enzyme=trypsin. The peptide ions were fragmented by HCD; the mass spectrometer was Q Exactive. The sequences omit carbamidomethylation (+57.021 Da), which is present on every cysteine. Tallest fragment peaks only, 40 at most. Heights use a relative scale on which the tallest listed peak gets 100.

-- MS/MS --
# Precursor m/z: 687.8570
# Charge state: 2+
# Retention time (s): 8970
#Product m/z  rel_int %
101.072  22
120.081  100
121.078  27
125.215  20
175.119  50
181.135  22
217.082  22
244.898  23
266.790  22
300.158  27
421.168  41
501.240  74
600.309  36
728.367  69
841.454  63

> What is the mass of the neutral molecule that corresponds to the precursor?
The m/z less the proton mass (1.00728), all multiplied by 2, is 1373.699 Da.

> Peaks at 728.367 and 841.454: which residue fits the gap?
That is a gap of 113.087, so it matches leucine or isoleucine (L/I) (residue mass 113.084).

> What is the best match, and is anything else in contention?
1) DTFGLIQVPNDR (0.99)

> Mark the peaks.
175.119	y1
501.240	y4
600.309	y5
728.367	y6
841.454	y7
217.082	b2
421.168	b4
101.072	imm. Q
120.081	imm. F

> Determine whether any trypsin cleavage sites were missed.
The peptide contains none.

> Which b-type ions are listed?
b2 and b4.

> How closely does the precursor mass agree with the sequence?
Calculated m/z: 687.8542; error: +4.0 ppm.